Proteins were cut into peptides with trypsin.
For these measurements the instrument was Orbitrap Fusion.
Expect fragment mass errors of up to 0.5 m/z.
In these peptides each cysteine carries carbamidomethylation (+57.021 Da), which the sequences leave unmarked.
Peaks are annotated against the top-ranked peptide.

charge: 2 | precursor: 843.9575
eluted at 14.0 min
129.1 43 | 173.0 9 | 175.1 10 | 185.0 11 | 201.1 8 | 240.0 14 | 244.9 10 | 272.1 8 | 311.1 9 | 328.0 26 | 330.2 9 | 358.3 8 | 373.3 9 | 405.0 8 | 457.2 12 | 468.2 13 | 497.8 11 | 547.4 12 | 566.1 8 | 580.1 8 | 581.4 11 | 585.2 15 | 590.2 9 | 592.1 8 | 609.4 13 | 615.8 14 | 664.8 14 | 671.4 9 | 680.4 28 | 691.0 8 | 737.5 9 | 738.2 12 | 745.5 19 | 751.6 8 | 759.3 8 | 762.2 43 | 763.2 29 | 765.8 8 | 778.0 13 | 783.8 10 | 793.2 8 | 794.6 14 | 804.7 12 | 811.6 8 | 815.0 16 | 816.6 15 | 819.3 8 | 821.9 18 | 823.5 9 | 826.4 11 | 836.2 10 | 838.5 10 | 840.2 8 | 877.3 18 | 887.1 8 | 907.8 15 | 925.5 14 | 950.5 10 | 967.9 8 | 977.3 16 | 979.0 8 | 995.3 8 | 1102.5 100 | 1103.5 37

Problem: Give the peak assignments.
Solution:
ion	m/z
y1+	175.1
a2+	185.0
b3+	328.0
b4+	457.2
y4+	566.1
b5+	585.2
y10++	615.8
y11++	680.4
y6+	762.2
b7-NH3+	793.2
y7+	877.3
b8+	925.5
y9+	1102.5
y9+ iso1	1103.5

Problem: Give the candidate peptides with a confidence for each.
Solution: VLDEKPKDPVVYER
Est. probability: 99%

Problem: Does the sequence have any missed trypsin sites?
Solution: 1 missed, following K7.

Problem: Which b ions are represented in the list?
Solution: b3, b4, b5 and b8.

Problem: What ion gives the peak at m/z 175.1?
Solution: The peak at m/z 175.1 is the ion y1+, which here means the last residue (R), charge 1+.

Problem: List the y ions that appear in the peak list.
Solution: y1, y4, y6, y7, y9, y10 and y11.